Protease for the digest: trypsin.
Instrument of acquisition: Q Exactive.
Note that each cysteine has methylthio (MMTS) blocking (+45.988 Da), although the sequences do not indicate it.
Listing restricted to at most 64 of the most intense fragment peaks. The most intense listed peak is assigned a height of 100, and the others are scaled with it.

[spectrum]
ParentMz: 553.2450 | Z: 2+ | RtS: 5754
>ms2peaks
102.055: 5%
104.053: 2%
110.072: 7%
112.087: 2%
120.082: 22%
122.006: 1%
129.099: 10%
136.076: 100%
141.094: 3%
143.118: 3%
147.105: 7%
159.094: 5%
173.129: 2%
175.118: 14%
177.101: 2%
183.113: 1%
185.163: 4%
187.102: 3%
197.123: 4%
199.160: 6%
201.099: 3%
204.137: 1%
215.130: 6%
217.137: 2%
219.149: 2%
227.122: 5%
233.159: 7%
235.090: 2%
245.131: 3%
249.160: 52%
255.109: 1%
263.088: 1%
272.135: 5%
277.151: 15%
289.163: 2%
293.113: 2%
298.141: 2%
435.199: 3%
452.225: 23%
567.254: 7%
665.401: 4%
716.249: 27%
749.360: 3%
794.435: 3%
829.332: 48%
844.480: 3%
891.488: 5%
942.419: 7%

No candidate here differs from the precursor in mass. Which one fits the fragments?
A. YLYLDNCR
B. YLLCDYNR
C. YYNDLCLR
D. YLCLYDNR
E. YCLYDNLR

Result: B, YLLCDYNR.

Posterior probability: 99%
Identified fragments:
- R-NH3 immonium, 112.087
- Y immonium, 136.076
- y1+, 175.118
- a2+, 249.160
- LC internal, 263.088
- y2-NH3+, 272.135
- b2+, 277.151
- y2+, 289.163
- y3-NH3+, 435.199
- y3+, 452.225
- y4+, 567.254
- y5+, 716.249
- y6+, 829.332
- y7+, 942.419